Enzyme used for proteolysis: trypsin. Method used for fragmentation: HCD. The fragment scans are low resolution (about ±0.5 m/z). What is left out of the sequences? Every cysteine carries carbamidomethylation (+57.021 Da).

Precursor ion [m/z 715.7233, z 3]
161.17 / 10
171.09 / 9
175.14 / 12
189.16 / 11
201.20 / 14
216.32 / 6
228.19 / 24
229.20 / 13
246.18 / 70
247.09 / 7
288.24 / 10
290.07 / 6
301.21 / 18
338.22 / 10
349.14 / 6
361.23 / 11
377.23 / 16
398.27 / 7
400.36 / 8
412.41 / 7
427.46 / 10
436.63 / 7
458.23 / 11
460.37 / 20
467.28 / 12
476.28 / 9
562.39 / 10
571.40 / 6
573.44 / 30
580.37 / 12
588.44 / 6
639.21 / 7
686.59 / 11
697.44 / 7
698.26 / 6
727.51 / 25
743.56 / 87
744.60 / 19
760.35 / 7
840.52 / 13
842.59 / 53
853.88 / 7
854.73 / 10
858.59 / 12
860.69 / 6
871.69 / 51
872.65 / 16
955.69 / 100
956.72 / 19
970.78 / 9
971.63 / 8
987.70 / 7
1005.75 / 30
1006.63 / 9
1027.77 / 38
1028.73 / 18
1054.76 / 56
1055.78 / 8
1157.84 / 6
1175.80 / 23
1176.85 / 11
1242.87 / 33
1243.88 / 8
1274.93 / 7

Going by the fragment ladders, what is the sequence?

Given a precursor m/z of 715.7233 and a charge of 3+, the neutral mass equals 2144.148 Da.

From a start of water plus a proton (19.018), the y ions read from the C-terminal end:
y1 175.14: +156.12 = R
y2 246.18: +71.04 = A
y3 361.23: +115.05 = D
y4 460.37: +99.14 = V
y5 573.44: +113.07 = L/I
y6 686.59: +113.15 = L/I
y7 743.56: +56.97 = G
y8 871.69: +128.13 = K/Q
y9 970.78: +99.09 = V
y10 1027.77: +56.99 = G
From the last y ion to the whole peptide (MH+): 1117.39 = an unassigned stretch

b ladder from the N-terminus, baseline proton = 1.007:
b? 858.59: +857.58 = an unassigned stretch
b? 1005.75: +147.16 = F
b? 1175.80: +170.05 = a mass that would fit A + V, or G + L/I
b? 1274.93: +99.13 = V

Joining the ladders at b 1005.75 and y 1027.77: 112.64 = L/I

So far the sequence reads {857.58}FLGV(K/Q)GLLVDAR, with masses in place of the unread parts. Mass does not tell L from I, so L stands for either.

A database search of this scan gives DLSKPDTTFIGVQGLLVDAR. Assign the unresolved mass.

857.58 = DLSKPDTT (calculated 857.413)
Total: 2144.148 Da calculated, 2144.148 Da from the precursor.

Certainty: 99%
Explained peaks: y7 (743.56) | y2 (246.18) | y16-18^2 (842.59) | y8 (871.69) | y10 (1027.77) | y5 (573.44) | b9 (1005.75) | y2-18 (228.19) | b11 (1175.80) | y4 (460.37) | y7 13C (744.60) | y10 13C (1028.73) | y8 13C (872.65) | a2 (201.20) | b8-18 (840.52) | y1 (175.14) | b8 (858.59) | y3 (361.23) | y6 (686.59) | b11 13C (1176.85) | a3 (288.24) | b9 13C (1006.63) | y9 (970.78) | b12 (1274.93) | b9-18 (987.70) | y8^2 (436.63) | b11-18 (1157.84) | b11^2 (588.44)